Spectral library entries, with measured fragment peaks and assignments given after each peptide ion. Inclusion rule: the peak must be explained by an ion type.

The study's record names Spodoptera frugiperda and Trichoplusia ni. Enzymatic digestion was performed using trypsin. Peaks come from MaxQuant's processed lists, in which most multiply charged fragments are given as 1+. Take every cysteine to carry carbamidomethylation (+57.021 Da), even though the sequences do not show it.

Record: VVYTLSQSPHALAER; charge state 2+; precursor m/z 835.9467
136.076	16	imm. Y
171.150	15	a2
175.118	5	y1
199.143	26	b2
237.125	5	YT-CO internal
265.119	6	YT internal
362.211	4	b3
375.199	7	y3
445.243	6	b4-H2O
463.261	4	b4
548.285	7	y10^2
559.324	8	y5
793.432	47	y7
880.462	53	y8
1008.525	18	y9
1095.556	100	y10
1208.631	31	y11
1309.686	34	y12
1472.750	31	y13
1670.877	50	precursor
Posterior probability: 99%

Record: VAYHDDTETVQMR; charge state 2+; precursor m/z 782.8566
136.076	18	imm. Y
171.114	3	b2
175.119	9	y1
253.094	11	HD internal
273.134	3	YH-CO internal
301.130	15	YH internal
372.167	4	AYH internal
434.219	3	y3
443.240	6	a4
471.237	4	b4
607.269	6	y10-H2O^2
634.336	12	y5
763.372	4	y6
864.427	27	y7
979.456	41	y8
1094.481	100	y9
1231.539	84	y10
1394.604	22	y11
1465.640	16	y12
1564.705	64	precursor
Posterior probability: 99%

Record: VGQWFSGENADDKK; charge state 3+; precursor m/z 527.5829
120.081	25	imm. F
129.102	22	a2
147.113	6	y1
157.097	14	b2
159.092	16	imm. W
186.087	28	GQ internal
275.208	21	y2
285.157	22	b3
372.167	13	GQW internal
390.236	13	y3
482.217	14	y9^2
505.263	8	y4
576.302	16	y5
648.798	18	y11^2
673.317	5	y6-NH3
690.339	26	y6
876.403	33	y8
946.419	6	y9-NH3
963.438	100	y9
1110.509	78	y10
1407.631	21	y12-NH3
1481.672	44	y13
Posterior probability: 99%

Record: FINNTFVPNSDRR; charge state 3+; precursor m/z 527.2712
120.081	25	imm. F
166.113	2	y2^2
175.119	7	y1
197.128	5	VP internal
229.093	4	NN internal
233.165	32	a2
261.159	2	b2
313.210	1	y2-H2O
331.220	10	y2
364.180	2	y6-NH3^2
372.691	9	y6^2
375.207	1	b3
414.162	4	PNSD internal
422.227	2	y7^2
546.285	6	y9^2
570.266	1	PNSDR internal
594.794	2	y10-NH3^2
708.361	2	y12-NH3^2
726.361	2	y6-H2O
727.349	10	y6-NH3
744.376	6	y6
826.417	2	y7-NH3
990.511	9	y8
1205.608	19	y10
1302.620	30	y11-NH3
1319.646	100	y11
1432.741	10	y12
Posterior probability: 99%

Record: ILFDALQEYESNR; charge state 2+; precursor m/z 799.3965
120.081	9	imm. F
175.119	4	y1
185.128	1	AL internal
187.072	1	DA internal
199.181	41	a2
227.176	30	b2
233.164	5	LF-CO internal
235.107	1	FD-CO internal
258.108	1	QE internal
261.159	3	LF internal
263.103	13	FD internal
272.135	2	y2-NH3
289.162	3	y2
300.156	7	DAL internal
334.139	23	FDA internal
376.191	25	y3
428.214	1	DALQ internal
447.224	14	LFDA internal
489.272	3	b4
505.238	10	y4
532.313	6	a5
560.309	8	b5
651.276	1	y5-NH3
668.299	31	y5
779.335	5	y6-H2O
797.344	40	y6
907.396	6	y7-H2O
908.377	18	y7-NH3
925.402	75	y7
1021.464	3	y8-NH3
1038.485	53	y8
1092.495	1	y9-NH3
1109.524	51	y9
1206.534	1	y10-H2O
1207.525	6	y10-NH3
1224.552	59	y10
1353.603	8	y11-H2O
1371.618	100	y11
1484.716	8	y12
Posterior probability: 99%

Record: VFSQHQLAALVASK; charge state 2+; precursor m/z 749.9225
120.081	8	imm. F
129.102	12	y1-H2O
147.113	27	y1
216.136	8	y2-H2O
219.150	35	a2
234.145	61	y2
247.144	28	b2
266.126	11	QH internal
305.182	73	y3
404.250	22	y4
548.304	8	b10^2
588.375	8	y6
599.288	14	b5
659.408	12	y7
727.350	26	b6
741.416	10	precursor-NH3^2
772.495	25	y8
840.440	25	b7
900.553	52	y9
911.474	12	b8
982.510	100	b9
1037.609	85	y10
1095.602	90	b10
1194.666	30	b11
1252.700	38	y12
1399.768	34	y13
Posterior probability: 99%